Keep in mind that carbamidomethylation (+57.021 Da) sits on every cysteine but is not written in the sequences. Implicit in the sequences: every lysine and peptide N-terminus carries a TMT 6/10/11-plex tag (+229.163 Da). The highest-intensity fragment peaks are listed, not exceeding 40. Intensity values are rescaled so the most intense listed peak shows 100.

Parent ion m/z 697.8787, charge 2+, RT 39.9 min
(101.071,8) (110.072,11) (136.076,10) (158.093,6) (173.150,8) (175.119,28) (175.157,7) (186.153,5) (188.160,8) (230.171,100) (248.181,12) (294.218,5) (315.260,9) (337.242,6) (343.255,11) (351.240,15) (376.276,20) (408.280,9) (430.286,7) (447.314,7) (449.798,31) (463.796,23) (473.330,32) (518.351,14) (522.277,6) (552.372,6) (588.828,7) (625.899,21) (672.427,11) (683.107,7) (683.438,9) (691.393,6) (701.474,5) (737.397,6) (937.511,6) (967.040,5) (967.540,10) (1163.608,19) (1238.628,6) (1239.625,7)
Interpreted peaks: 101.071 (immonium Q); 136.076 (immonium Y); 158.093 (y1-NH3+); 175.119 (y1+); 230.171 (cleaved tag); 522.277 (b2+)
Call: YEVAQGETLR - 0.60; or none of these - 0.40

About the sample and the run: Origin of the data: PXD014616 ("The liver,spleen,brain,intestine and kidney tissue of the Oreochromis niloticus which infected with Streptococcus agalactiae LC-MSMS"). The biological material was derived from Oreochromis niloticus niloticus. Conditions of this sample: fraction: 5. Digestion: trypsin. Spectra from Q Exactive, fragmentation method HCD.